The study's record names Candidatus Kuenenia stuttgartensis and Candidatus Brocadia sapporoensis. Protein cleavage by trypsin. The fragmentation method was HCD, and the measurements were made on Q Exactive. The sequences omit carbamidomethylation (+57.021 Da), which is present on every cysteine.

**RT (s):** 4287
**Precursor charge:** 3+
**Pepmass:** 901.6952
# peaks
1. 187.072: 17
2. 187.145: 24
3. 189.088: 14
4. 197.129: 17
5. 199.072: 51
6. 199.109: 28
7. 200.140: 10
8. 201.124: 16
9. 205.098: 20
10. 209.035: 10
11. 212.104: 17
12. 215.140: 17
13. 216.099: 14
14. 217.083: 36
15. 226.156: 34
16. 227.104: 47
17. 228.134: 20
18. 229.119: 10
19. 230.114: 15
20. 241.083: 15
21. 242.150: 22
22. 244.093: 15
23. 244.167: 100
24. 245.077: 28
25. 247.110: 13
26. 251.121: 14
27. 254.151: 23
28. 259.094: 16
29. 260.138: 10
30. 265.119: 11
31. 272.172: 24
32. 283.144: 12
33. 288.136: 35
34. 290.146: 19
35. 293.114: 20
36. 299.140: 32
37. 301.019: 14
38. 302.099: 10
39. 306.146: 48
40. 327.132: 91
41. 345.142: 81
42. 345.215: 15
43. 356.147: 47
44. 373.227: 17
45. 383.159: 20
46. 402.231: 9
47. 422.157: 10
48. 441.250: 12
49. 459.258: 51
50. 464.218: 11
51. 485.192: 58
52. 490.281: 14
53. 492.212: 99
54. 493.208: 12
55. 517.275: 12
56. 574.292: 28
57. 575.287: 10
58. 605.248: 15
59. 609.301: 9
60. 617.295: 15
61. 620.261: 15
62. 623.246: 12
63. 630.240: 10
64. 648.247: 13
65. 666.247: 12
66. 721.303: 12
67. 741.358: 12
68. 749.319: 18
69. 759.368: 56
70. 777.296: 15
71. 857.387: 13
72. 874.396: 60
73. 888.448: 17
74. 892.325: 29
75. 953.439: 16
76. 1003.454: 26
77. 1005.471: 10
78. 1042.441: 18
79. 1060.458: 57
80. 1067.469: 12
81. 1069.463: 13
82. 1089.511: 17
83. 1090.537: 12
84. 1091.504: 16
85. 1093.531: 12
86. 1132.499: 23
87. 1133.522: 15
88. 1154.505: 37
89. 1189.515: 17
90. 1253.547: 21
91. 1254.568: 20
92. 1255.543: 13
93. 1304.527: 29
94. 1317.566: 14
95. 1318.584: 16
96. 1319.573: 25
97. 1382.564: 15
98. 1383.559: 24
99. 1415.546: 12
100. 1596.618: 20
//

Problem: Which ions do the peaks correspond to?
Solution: {"244.17": "y2+ +PK", "345.22": "y3+ +T", "402.23": "y4+ +G", "459.26": "y5+ +G", "574.29": "y6+ +D", "759.37": "y8+ +GQ", "874.40": "y9+ +D", "1060.46": "y11+ +GE", "1189.52": "y12+ +E", "1304.53": "y13+ +D", "1596.62": "y15+ +YE", "217.08": "b2+ +DT", "345.14": "b3+ +Q", "492.21": "b4+ +F", "623.25": "b5+ +M", "226.16": "y2-H2O+", "441.25": "y5-H2O+", "741.36": "y8-H2O+", "1042.44": "y11-H2O+", "1415.55": "y14-H2O+", "199.07": "b2-H2O+", "327.13": "b3-H2O+", "605.25": "b5-H2O+", "189.09": "a2+", "464.22": "a4+", "216.10": "internal GGT", "302.10": "internal DEG", "356.15": "internal PEE", "422.16": "internal EEY", "485.19": "internal PEEE", "777.30": "internal PEEEYE"}

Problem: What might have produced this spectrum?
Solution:
#1 DTQFMPEEEYEDEGEDGQDGGTPK (99%)